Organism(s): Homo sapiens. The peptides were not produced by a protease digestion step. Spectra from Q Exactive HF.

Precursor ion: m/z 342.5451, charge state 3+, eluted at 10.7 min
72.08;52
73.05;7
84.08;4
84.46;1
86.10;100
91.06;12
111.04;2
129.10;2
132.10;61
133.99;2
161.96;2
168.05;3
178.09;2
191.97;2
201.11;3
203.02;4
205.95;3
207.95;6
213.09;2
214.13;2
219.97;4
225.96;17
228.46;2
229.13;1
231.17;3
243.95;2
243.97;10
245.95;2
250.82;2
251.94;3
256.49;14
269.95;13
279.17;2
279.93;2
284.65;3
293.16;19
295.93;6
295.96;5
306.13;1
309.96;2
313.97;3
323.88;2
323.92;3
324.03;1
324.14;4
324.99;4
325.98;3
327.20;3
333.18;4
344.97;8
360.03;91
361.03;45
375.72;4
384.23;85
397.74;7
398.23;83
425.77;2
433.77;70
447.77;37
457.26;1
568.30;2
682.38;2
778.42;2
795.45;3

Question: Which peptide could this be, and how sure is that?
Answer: GRSRQPLVL
How sure: very strong, 99%

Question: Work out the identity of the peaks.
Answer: imm L/I 86.10, b7^2 398.23, y1 132.10, imm V 72.08, b8^2 447.77, b5^2 293.16, b6-17^2 333.18, y2 231.17, b7 795.45, b5-17^2 284.65, b5-17 568.30, b2 214.13, b7-17 778.42, b6 682.38, b4 457.26, b4^2 229.13

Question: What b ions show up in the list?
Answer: b2, b4, b5, b6, b7 and b8.

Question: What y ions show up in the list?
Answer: y1 and y2.

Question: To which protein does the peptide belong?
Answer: PAK4-inhibitor INKA1 (INKA1, Q96EL1), residues 180 to 188.